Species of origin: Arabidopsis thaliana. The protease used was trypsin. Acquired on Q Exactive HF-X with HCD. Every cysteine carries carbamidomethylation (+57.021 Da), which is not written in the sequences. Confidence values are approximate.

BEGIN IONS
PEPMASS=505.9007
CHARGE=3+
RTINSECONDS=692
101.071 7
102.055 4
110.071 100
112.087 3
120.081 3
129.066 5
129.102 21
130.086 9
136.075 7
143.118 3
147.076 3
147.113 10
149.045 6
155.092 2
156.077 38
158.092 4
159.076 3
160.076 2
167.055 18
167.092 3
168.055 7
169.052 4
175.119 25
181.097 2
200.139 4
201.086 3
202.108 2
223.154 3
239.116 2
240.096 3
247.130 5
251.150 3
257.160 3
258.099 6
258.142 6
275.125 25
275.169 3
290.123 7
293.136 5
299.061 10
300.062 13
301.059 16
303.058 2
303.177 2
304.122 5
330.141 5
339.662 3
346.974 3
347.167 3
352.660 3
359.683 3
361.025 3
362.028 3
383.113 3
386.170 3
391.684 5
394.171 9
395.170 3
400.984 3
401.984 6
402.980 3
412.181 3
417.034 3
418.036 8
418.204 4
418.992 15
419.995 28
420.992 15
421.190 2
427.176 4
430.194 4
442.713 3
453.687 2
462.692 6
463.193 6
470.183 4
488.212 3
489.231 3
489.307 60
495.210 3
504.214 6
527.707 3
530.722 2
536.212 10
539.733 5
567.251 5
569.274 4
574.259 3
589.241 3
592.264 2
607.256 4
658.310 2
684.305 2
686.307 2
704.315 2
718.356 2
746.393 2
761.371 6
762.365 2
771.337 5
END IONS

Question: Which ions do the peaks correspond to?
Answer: {"y1 +K": 147.11, "y2 +Q": 275.17, "b2 +HT": 239.12, "b4 +CA": 470.18, "b5++ +H": 304.12, "b7++ +VM[Oxidation]": 427.18, "b8++ +A": 462.69, "b9++ +M[Oxidation]": 536.21, "y1-H2O": 129.10, "y1-NH3": 130.09, "y2-H2O": 257.16, "y2-NH3": 258.14, "b5-H2O": 589.24, "b8-H2O++": 453.69, "imm Q": 101.07, "imm H": 110.07, "b8++ 13C": 463.19}

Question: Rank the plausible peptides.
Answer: HTCAHVM[Oxidation]AM[Oxidation]AVQK (99%)

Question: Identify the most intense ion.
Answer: For m/z 110.071, the assignment is imm H: the immonium ion of histidine.

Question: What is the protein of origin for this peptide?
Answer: Threonine--tRNA ligase, chloroplastic/mitochondrial 2 (EMB2761, F4IFC5), residues 84 to 96 (not unique: other genes encoding it, 4).

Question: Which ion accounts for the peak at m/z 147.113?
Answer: The signal at m/z 147.113 corresponds to y1, namely the last residue (K), charge 1+.

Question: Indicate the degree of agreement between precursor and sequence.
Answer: The calculated m/z comes out at 505.9004, for an error of +0.7 ppm.